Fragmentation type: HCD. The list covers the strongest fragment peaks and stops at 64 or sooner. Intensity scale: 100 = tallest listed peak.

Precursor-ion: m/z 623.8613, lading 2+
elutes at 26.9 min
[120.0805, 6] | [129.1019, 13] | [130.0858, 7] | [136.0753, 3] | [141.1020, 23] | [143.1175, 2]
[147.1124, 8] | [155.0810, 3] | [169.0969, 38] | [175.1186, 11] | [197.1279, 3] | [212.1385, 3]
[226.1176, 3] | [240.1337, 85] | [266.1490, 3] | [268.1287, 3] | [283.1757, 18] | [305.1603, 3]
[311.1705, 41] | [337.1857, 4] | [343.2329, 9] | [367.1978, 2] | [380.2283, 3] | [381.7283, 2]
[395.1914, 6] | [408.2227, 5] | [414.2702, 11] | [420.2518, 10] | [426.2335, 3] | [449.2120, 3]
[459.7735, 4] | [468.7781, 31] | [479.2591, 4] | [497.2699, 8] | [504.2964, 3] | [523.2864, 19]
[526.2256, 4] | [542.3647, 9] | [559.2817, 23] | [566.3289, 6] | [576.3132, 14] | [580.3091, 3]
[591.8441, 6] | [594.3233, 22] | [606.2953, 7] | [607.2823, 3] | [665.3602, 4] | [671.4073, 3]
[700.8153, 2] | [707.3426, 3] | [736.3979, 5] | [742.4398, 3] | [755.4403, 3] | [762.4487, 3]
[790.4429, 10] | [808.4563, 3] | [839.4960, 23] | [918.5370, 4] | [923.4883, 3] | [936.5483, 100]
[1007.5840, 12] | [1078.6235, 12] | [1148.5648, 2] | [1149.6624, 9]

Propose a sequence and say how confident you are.
PAAAPPAEKAPVK - 99%

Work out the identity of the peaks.
y1 147.1124, y3 343.2329, y4 414.2702, y5 542.3647, y6 671.4073, y7 742.4398, y8 839.4960, y8(2+) 420.2518, y9 936.5483, y9(2+) 468.7781, y10 1007.5840, y10(2+) 504.2964, y11 1078.6235, y12 1149.6624, b2 169.0969, b3 240.1337, b4 311.1705, b5 408.2227, b7 576.3132, y1-H2O 129.1019, y1-NH3 130.0858, y9-H2O 918.5370, y9-H2O(2+) 459.7735, y12-H2O(2+) 566.3289, a2 141.1020, a3 212.1385, a4 283.1757, a5 380.2283, int PV 197.1279, int APP 266.1490, int AAPP 337.1857, int PPAE 395.1914, int PAEK 426.2335, int PAEKA 497.2699, int PPAEK 523.2864, int PPAEKA 594.3233

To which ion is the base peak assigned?
Peak m/z 936.5483 -> y9: the last 9 residues (PPAEKAPVK), charge 1+.